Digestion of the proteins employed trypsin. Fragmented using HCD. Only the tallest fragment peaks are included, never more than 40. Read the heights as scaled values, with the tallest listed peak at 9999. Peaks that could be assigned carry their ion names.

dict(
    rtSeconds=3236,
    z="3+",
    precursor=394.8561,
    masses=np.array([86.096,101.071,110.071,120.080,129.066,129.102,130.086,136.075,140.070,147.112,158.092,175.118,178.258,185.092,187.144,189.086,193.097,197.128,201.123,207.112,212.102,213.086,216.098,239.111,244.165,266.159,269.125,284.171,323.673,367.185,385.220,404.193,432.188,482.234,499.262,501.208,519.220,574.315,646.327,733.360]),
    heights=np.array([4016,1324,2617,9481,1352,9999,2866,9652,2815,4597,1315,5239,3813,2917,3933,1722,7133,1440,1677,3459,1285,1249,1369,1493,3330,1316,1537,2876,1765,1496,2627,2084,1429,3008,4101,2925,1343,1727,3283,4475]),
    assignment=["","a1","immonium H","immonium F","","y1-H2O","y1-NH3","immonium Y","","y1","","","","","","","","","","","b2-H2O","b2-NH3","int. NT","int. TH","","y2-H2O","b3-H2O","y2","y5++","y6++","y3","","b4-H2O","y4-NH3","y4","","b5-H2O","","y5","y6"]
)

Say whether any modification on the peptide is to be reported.
No.

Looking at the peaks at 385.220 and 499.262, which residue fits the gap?
Subtraction gives 114.042, which matches the residue mass of asparagine (N) (114.043).

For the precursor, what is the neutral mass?
Neutral mass = 3 × (m/z − 1.00728) = 1181.546 Da.

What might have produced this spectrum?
{"QTGYSFNTHK": "secure, 99%"}

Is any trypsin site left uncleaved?
Zero missed sites.